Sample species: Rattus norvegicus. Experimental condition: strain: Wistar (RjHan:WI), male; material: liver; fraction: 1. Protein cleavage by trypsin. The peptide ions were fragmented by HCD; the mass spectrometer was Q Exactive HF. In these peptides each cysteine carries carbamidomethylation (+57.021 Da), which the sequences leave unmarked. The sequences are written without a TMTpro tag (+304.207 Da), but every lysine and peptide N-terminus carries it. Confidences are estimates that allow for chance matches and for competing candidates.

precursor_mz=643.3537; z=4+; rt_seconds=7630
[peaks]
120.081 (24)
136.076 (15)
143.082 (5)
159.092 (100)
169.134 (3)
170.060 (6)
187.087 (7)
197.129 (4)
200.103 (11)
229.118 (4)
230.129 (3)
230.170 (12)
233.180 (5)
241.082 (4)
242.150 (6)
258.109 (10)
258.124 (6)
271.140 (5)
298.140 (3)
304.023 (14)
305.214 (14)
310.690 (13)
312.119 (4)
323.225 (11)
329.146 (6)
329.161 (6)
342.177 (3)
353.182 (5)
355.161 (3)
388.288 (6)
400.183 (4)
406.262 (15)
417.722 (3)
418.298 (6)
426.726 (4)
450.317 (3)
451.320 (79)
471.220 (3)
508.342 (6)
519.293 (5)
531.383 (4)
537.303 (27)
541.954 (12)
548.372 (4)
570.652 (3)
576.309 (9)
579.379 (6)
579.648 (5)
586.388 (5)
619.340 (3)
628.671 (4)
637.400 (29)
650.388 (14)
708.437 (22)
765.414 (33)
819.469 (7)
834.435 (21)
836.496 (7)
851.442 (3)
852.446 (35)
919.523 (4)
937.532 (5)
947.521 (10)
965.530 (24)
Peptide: TMLDSLWAAAQELQAWK
Conf.: 0.99
Chemical formula: C105[13C]14H186N24[15N]4O32S
Calculated monoisotopic mass: 2569.3860 Da
Mass error: -0.1 ppm
Explained intensity: 71%
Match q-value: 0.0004
From protein: Triokinase/FMN cyclase (Tkfc, Q4KLZ6)
Location: 494-510
Residues whose order the peaks leave open: W7-L13
Ions assigned:
- 143.082: internal AA
- 159.092: imm. W
- 200.103: internal AQ
- 229.118: internal LD
- 230.129: internal WA-28
- 242.150: internal LQ
- 258.109: internal QE
- 258.124: internal WA
- 271.140: internal AAQ
- 305.214: whole tag
- 310.690: y2-17^2
- 329.146: internal AQE
- 329.161: internal WAA
- 342.177: internal AAAQ
- 400.183: internal AAQE
- 406.262: b1
- 451.320: y1
- 519.293: b2-18
- 537.303: b2
- 637.400: y2
- 650.388: b3
- 708.437: y3
- 765.414: b4
- 819.469: y4-17
- 834.435: b5-18
- 836.496: y4
- 852.446: b5
- 937.532: a6
- 947.521: b6-18
- 965.530: b6